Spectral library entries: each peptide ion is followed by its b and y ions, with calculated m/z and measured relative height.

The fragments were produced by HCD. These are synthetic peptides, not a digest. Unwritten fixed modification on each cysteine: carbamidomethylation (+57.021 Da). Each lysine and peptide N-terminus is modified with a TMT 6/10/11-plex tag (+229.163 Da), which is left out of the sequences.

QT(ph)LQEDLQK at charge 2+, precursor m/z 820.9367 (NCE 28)
m/z=358.2288, I=60.01 "b1"
m/z=376.2757, I=73.00 "y1"
m/z=504.3343, I=24.00 "y2"
m/z=539.2428, I=37.99 "b2"
m/z=617.4184, I=89.99 "y3"
m/z=652.3268, I=11.00 "b3"
m/z=732.4453, I=21.00 "y4"
m/z=861.4879, I=22.00 "y5"
m/z=909.4280, I=13.00 "b5"
m/z=989.5465, I=42.99 "y6"
m/z=1024.4550, I=24.00 "b6"
m/z=1102.6306, I=100.00 "y7"
m/z=1265.5977, I=13.00 "b8"

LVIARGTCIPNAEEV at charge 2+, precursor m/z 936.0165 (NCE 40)
m/z=118.0863, I=13.00 "y1"
m/z=343.2543, I=85.01 "b1"
m/z=442.3227, I=81.01 "b2"
m/z=550.8260, I=70.02 "b8^2"
m/z=555.4067, I=50.00 "b3"
m/z=607.3680, I=31.01 "b9^2"
m/z=626.4438, I=34.01 "b4"
m/z=655.8944, I=37.01 "b10^2"
m/z=658.3043, I=17.00 "y6"
m/z=712.9159, I=100.00 "b11^2"
m/z=748.4344, I=29.00 "b12^2"
m/z=782.5450, I=17.00 "b5"
m/z=812.9557, I=28.00 "b13^2"
m/z=1100.6448, I=37.99 "b8"
m/z=1213.7289, I=20.00 "b9"

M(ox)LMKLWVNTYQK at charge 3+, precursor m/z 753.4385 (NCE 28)
m/z=376.2757, I=44.43 "y1"
m/z=489.7977, I=11.11 "b4^2"
m/z=504.3343, I=44.43 "y2"
m/z=546.3397, I=55.57 "b5^2"
m/z=639.3793, I=66.65 "b6^2"
m/z=667.3976, I=33.33 "y3"
m/z=688.9136, I=100.00 "b7^2"
m/z=745.9350, I=55.57 "b8^2"
m/z=768.4453, I=33.33 "y4"
m/z=796.4589, I=33.33 "b9^2"
m/z=877.9905, I=11.11 "b10^2"
m/z=882.4882, I=55.57 "y5"
m/z=981.5566, I=33.33 "y6"